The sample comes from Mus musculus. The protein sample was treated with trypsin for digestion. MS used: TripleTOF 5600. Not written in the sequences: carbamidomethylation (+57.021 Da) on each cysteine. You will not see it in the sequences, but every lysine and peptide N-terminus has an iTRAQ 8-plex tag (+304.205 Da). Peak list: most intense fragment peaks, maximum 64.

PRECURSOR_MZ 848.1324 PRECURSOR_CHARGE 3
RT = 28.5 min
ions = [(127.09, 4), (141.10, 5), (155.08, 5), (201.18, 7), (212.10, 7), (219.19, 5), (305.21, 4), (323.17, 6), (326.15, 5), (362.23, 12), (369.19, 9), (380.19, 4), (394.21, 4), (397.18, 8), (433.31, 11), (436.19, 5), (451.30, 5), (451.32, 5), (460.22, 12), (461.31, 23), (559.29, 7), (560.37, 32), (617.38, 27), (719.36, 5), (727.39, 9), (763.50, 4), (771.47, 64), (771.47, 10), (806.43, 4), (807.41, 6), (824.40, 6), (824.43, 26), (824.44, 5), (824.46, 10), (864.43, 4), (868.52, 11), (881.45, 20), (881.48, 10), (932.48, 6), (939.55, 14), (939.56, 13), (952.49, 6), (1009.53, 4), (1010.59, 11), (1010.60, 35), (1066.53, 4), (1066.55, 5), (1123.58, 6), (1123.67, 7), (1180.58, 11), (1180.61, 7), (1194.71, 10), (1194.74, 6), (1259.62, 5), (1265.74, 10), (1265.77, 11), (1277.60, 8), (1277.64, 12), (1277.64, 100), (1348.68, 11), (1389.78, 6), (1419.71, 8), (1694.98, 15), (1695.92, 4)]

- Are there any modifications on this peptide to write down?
  No modification to report.

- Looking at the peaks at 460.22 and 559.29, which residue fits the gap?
  Spacing 99.07 -> valine (V), residue mass 99.07.

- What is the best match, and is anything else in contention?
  {"GVVGPGPAAIAAPGGGGAGPPAVGGGGGR": "high, 99%"}

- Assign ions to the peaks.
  [(771.47, "b6"), (1010.60, "b9"), (560.37, "b3"), (617.38, "b4"), (461.31, "b2"), (881.45, "y11"), (939.56, "b8"), (460.22, "y6"), (1277.64, "y17"), (362.23, "b1"), (1348.68, "y18"), (868.52, "b7"), (433.31, "a2"), (1180.58, "y16"), (1194.71, "b11"), (1265.74, "b12"), (727.39, "y9"), (397.18, "int. PGGGGA"), (1419.71, "y19"), (559.29, "y7"), (212.10, "int. GPG"), (1123.67, "b10"), (952.49, "y12"), (323.17, "int. PGPA"), (807.41, "y10-NH3"), (1123.58, "y15"), (824.44, "y10"), (1066.55, "y14"), (1009.53, "y13"), (394.21, "int. PGPAA"), (305.21, "intact tag"), (864.43, "y11-NH3")]